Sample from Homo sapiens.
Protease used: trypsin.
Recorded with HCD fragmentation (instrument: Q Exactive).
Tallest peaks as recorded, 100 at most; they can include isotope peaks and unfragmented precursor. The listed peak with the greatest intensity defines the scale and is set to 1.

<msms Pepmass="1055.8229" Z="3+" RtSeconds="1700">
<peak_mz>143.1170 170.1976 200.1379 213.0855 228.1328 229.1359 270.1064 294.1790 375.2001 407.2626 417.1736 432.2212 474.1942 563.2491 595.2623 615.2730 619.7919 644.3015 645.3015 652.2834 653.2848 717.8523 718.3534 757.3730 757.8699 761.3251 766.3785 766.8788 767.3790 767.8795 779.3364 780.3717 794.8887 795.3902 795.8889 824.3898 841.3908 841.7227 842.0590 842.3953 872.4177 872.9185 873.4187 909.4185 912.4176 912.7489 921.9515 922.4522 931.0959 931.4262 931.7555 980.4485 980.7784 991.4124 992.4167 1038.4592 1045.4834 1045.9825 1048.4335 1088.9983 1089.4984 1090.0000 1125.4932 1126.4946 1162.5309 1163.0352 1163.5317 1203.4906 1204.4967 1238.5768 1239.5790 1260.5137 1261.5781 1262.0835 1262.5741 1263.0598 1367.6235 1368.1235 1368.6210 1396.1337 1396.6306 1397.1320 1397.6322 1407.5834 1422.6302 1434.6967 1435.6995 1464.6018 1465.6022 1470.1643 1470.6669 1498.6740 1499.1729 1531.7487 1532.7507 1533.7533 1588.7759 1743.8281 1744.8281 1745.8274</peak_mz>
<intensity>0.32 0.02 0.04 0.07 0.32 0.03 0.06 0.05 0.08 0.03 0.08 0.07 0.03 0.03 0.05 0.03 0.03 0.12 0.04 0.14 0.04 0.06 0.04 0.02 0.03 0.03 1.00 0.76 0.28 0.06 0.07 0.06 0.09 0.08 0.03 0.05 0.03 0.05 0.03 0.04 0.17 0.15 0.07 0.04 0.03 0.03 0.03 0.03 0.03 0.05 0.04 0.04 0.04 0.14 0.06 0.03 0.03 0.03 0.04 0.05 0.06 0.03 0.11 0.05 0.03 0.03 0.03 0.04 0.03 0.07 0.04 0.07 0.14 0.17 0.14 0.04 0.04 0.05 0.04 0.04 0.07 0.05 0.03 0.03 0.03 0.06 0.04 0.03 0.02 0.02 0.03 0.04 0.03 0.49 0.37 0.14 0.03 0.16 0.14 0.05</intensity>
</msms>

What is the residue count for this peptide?
Length: 28 residues.

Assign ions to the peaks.
m/z 595.2623: y4
m/z 652.2834: y5
m/z 780.3717: y6
m/z 909.4185: y7
m/z 1038.4592: y8
m/z 1125.4932: y9
m/z 563.2491: y9++
m/z 1238.5768: y10
m/z 619.7919: y10++
m/z 1434.6967: y12
m/z 717.8523: y12++
m/z 1531.7487: y13
m/z 766.3785: y13++
m/z 1743.8281: y15
m/z 872.4177: y15++
m/z 921.9515: y16++
m/z 1045.4834: y18++
m/z 1088.9983: y19++
m/z 1162.5309: y20++
m/z 1261.5781: y22++
m/z 1367.6235: y24++
m/z 1396.1337: y25++
m/z 931.0959: y25+++
m/z 228.1328: b2
m/z 375.2001: b3
m/z 432.2212: b4
m/z 644.3015: b6
m/z 1422.6302: b13
m/z 757.3730: y13-H2O++
m/z 757.8699: y13-NH3++
m/z 824.3898: b8-H2O
m/z 143.1170: a1
m/z 200.1379: a2
m/z 213.0855: int(PD)
m/z 270.1064: int(GPD)
m/z 294.1790: int(PPV)
m/z 407.2626: int(PPVI)
m/z 417.1736: int(FGPD)
m/z 229.1359: b2 M+1
m/z 645.3015: b6 M+1
m/z 653.2848: y5 M+1
m/z 718.3534: y12++ M+1
m/z 766.8788: y13++ M+1
m/z 767.3790: y13++ M+2
m/z 767.8795: y13++ M+3
m/z 872.9185: y15++ M+1
m/z 873.4187: y15++ M+2
m/z 922.4522: y16++ M+1
m/z 931.4262: y25+++ M+1
m/z 931.7555: y25+++ M+2
m/z 1045.9825: y18++ M+1
m/z 1089.4984: y19++ M+1
m/z 1090.0000: y19++ M+2
m/z 1126.4946: y9 M+1
m/z 1163.0352: y20++ M+1
m/z 1163.5317: y20++ M+2
m/z 1239.5790: y10 M+1
m/z 1262.0835: y22++ M+1
m/z 1262.5741: y22++ M+2
m/z 1368.1235: y24++ M+1
m/z 1368.6210: y24++ M+2
m/z 1396.6306: y25++ M+1
m/z 1397.1320: y25++ M+2
m/z 1397.6322: y25++ M+3
m/z 1435.6995: y12 M+1
m/z 1532.7507: y13 M+1
m/z 1533.7533: y13 M+2
m/z 1744.8281: y15 M+1
m/z 1745.8274: y15 M+2

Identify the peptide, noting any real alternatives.
[+57.0215]-IGFGPDPTFSSC[+57.0215]VPDPPVISEEKGPC[+57.0215]YR
Confidence: 0.85
Competing matches: nothing close